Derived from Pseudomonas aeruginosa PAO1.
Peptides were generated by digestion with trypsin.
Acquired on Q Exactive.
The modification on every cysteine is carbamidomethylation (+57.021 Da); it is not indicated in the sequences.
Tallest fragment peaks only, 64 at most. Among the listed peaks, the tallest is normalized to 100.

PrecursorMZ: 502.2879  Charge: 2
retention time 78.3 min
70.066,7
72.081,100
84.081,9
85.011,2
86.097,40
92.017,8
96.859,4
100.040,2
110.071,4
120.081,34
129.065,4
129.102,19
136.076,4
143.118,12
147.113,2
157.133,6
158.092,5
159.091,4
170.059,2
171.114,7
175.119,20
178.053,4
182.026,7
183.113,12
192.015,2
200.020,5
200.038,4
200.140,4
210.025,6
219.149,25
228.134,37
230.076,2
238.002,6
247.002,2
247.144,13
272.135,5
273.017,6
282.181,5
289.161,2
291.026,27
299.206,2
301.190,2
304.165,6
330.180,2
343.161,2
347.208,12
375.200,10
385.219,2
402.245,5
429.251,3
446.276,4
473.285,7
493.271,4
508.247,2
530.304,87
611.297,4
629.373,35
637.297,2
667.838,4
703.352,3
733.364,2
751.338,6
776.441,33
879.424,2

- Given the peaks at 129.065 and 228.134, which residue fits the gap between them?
  The difference is 99.069, which corresponds to valine (V), residue mass 99.068.

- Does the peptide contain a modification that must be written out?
  No, none to report.

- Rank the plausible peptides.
  1) AGVFVGALNR (confident, 99%)

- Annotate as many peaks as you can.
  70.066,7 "?"
72.081,100 "imm. V"
84.081,9 "?"
85.011,2 "?"
86.097,40 "imm. L/I"
92.017,8 "?"
96.859,4 "?"
100.040,2 "?"
110.071,4 "?"
120.081,34 "imm. F"
129.065,4 "b2"
129.102,19 "?"
136.076,4 "?"
143.118,12 "?"
147.113,2 "?"
157.133,6 "?"
158.092,5 "y1-NH3"
159.091,4 "?"
170.059,2 "?"
171.114,7 "?"
175.119,20 "y1"
178.053,4 "?"
182.026,7 "?"
183.113,12 "?"
192.015,2 "?"
200.020,5 "?"
200.038,4 "?"
200.140,4 "a3"
210.025,6 "?"
219.149,25 "internal VF-CO"
228.134,37 "b3"
230.076,2 "?"
238.002,6 "?"
247.002,2 "?"
247.144,13 "internal VF"
272.135,5 "y2-NH3"
273.017,6 "?"
282.181,5 "?"
289.161,2 "y2"
291.026,27 "?"
299.206,2 "?"
301.190,2 "?"
304.165,6 "internal GVF"
330.180,2 "?"
343.161,2 "?"
347.208,12 "a4"
375.200,10 "b4"
385.219,2 "y3-NH3"
402.245,5 "y3"
429.251,3 "?"
446.276,4 "?"
473.285,7 "y4"
493.271,4 "?"
508.247,2 "?"
530.304,87 "y5"
611.297,4 "?"
629.373,35 "y6"
637.297,2 "?"
667.838,4 "?"
703.352,3 "?"
733.364,2 "?"
751.338,6 "?"
776.441,33 "y7"
879.424,2 "?"

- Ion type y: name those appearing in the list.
  y1, y2, y3, y4, y5, y6 and y7.

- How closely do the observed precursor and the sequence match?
  The m/z calculates to 502.2878, so the error is +0.2 ppm.